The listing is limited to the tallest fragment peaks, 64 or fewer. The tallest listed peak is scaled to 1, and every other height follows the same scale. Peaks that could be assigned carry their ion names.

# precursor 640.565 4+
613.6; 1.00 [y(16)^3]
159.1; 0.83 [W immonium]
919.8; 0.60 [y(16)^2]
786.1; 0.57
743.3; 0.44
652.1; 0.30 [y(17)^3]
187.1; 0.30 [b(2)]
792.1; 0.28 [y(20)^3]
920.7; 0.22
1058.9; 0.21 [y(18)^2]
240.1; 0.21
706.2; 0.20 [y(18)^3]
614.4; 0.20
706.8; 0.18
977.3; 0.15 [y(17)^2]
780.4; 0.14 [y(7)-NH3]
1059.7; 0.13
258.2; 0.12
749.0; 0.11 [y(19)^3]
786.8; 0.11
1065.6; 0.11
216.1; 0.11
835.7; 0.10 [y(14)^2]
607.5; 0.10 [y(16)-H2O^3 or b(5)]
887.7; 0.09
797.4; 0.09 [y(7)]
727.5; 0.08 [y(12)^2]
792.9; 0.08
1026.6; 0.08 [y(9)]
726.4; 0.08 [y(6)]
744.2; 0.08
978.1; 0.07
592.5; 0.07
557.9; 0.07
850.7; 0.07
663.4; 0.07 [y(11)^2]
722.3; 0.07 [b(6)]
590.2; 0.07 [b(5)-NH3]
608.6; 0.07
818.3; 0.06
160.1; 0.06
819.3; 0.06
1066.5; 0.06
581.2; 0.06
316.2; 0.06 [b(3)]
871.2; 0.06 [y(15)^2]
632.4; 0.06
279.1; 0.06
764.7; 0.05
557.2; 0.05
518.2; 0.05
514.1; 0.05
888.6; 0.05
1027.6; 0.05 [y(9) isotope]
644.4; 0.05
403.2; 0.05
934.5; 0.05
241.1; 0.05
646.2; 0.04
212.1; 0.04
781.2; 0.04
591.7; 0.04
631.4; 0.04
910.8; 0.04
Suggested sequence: SVEQYDPATDKWITKAPM(+15.99)TYAK
P(correct): 99%
Also possible: n/a
Modified residues: oxidation on M18 | Elemental formula: C115H175N27O37S | Explained intensity: 55% | Protein match: Kelch repeat protein (Ccel_0108, B8I4E2) | Residues: 71-92 | Species: Ruminiclostridium cellulolyticum | Observed mass: 2558.231 Da

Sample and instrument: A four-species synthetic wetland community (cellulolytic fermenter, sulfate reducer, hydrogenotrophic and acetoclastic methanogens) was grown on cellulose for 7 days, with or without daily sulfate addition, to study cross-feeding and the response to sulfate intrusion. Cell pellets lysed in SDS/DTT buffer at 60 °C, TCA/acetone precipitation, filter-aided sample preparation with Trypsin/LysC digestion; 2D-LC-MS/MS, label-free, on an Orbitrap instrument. Sample details: organism: Ruminiclostridium cellulolyticum + Desulfovibrio vulgaris + Methanospirillum hungatei + Methanosaeta concilii; strain: H10 + Hildenborough + JF-1 + GP6; material: cells (quad-culture cell pellet); medium: modified VM medium with 10 g/L cellulose. Enzyme: trypsin. MS/MS on LTQ Orbitrap Elite, fragmentation by HCD. Fragment tolerance: 0.5 m/z.